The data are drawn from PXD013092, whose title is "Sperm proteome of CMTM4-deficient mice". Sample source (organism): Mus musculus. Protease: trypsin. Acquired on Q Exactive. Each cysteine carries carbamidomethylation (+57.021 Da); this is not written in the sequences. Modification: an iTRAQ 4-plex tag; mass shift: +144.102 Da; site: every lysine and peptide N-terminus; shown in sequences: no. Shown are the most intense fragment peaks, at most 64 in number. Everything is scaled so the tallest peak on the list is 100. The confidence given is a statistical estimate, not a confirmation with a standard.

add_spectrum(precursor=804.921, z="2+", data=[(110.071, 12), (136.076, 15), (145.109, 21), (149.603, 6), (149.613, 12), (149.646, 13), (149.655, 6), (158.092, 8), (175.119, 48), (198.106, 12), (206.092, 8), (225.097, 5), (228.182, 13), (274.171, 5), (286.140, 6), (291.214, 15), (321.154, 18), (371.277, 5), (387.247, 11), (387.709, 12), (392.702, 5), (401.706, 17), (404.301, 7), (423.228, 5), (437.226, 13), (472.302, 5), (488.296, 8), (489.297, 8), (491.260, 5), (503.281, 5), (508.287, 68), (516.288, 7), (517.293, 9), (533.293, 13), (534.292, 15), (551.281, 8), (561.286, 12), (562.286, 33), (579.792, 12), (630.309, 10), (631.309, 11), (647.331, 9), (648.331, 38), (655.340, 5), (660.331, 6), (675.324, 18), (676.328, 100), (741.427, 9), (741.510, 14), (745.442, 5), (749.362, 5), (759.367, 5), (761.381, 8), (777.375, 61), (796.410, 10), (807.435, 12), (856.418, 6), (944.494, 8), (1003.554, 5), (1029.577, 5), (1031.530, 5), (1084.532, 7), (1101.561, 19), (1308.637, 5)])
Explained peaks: 110.07 [imm(H)] | 136.08 [imm(Y)] | 145.11 [tag ion] | 158.09 [y1-NH3] | 175.12 [y1] | 286.14 [int LDG] | 321.15 [y2-NH3] | 437.23 [b6 2+] | 491.26 [y4-NH3] | 508.29 [y4] | 551.28 [b8 2+] | 561.29 [b3-NH3] | 579.79 [b9 2+] | 796.41 [precursor-NH3 2+] | 807.44 [y7] | 856.42 [b6-NH3] | 944.49 [y8] | 1031.53 [y9] | 1084.53 [b8-NH3] | 1101.56 [b8] | 1308.64 [y11]
Best match: RNYSHALDGLYR
Certainty: high, 99%
Runners-up: n/a
Elemental formula: C68[13C]3H109N22[15N]O20; Theoretical neutral mass: 1607.8290 Da; Share of listed intensity explained: 36%; Residues the ladder does not order: N2-Y3, L7-D8, L10-Y11